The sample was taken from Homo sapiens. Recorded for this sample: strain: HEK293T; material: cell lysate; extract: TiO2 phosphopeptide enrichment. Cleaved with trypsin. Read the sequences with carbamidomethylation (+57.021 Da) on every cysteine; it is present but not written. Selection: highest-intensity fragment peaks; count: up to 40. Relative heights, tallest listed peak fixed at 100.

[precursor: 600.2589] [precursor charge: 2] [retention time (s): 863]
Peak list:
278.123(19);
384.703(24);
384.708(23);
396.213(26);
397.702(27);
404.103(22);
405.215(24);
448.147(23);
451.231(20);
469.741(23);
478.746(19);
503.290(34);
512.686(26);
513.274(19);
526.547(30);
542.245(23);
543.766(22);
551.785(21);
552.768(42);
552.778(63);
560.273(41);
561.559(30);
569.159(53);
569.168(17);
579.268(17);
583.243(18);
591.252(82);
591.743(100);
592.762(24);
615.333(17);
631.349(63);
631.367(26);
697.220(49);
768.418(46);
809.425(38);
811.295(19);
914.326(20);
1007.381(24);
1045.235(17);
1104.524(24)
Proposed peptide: Y[Phospho]GMHQNTLR
Confidence: strong, 95%
Modifications: phosphorylation on Y1
Elemental formula: C47H75N16O17PS
Precursor error: +6.5 ppm
Cleavages seen: 4 of 8
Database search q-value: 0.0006
Protein match: 60S ribosomal export protein NMD3 (NMD3, Q96D46)
Position in protein: 179-187
Assigned peaks:
precursor-17^2	591.743
precursor-18^2	591.252
y5	631.349
b4	569.159
b5	697.220
y6	768.418
y4	503.290
b8-18	1007.381
b7-17^2	448.147
y6^2	384.708
y8-18^2	469.741
a3	404.103
y8^2	478.746